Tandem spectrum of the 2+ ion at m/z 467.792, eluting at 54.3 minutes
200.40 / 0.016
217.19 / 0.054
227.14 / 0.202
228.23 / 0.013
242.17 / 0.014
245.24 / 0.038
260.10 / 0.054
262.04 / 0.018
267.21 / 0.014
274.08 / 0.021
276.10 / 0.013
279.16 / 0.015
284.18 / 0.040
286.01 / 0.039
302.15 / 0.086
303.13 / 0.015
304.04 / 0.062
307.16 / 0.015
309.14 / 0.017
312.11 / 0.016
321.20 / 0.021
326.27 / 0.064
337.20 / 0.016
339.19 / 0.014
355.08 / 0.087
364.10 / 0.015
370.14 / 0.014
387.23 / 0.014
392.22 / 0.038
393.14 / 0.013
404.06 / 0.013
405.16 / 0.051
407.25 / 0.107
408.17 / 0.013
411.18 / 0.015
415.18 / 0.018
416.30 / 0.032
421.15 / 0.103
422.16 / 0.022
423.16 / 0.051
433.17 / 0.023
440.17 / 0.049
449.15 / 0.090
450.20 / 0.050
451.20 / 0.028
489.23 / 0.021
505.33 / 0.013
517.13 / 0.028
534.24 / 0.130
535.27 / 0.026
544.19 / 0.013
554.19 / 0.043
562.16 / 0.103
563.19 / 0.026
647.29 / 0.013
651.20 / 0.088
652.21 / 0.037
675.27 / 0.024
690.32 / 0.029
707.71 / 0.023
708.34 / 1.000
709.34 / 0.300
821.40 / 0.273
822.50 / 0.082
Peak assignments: y2 = 260.10 | y3 = 407.25 | y4 = 554.19 | y5 = 651.20 | y5^2 = 326.27 | y6 = 708.34 | y6^2 = 355.08 | y7 = 821.40 | b2 = 227.14 | b3 = 284.18 | b6 = 675.27 | y6-18 = 690.32 | y3 iso1 = 408.17 | y5 iso1 = 652.21 | y6 iso1 = 709.34 | y7 iso1 = 822.50
Likeliest peptide: LLGPFFLK
Posterior probability: 99%
Mods: none; Elemental formula: C49H75N9O9; Calculated mass: 933.5688 Da; Intensity explained: 61%; Backbone bonds with an ion: 6 of 7; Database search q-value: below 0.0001; Protein match: Type II restriction enzyme BsuMI component YdiS (ydiS, O34885); Organism: Bacillus subtilis; Residues whose order the peaks leave open: L7-K8

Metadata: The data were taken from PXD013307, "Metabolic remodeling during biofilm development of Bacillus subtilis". The sample comes from Bacillus subtilis subsp. subtilis NCIB 3610 = ATCC 6051 = DSM 10. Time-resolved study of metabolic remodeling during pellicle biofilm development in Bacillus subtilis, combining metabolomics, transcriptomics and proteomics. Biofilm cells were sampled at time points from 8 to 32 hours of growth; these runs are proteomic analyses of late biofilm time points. Experimental condition: strain: NCIB 3610; material: pellicle biofilm cells; time: 32 h. Digestion of the proteins employed trypsin. The data were collected using HCD fragmentation. Fragment tolerance: 0.5 m/z.